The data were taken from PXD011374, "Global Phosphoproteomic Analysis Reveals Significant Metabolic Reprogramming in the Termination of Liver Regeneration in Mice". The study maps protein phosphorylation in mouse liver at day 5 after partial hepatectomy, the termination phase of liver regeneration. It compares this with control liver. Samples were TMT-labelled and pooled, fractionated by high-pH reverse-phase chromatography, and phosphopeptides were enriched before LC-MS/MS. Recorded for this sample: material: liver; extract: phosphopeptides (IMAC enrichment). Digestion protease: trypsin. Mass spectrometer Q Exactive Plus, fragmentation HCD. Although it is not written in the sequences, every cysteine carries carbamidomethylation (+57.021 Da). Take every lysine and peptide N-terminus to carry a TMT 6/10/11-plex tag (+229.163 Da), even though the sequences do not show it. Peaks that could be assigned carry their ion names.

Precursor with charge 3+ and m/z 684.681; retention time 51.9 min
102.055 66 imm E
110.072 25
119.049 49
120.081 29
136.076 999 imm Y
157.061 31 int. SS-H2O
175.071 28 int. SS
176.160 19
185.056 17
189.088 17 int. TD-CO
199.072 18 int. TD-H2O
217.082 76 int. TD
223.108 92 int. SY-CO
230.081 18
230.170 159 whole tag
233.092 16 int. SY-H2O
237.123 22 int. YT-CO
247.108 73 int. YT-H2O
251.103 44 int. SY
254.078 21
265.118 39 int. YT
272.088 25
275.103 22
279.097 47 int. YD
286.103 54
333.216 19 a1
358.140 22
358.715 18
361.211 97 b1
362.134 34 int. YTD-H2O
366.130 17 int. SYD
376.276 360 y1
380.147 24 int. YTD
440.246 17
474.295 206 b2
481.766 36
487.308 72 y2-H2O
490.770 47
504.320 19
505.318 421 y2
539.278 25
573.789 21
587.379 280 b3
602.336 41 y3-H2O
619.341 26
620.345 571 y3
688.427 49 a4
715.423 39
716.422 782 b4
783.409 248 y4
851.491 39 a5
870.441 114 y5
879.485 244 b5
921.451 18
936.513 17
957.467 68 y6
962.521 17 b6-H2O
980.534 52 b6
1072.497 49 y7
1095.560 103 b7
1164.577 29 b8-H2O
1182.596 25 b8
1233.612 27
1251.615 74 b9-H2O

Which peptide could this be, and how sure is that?
- MLLEYTDSSYDEK [99%]

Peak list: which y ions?
y1, y2, y3, y4, y5, y6 and y7.

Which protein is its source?
Glutathione S-transferase Mu 1 (Gstm1, P10649), residues 19 to 31.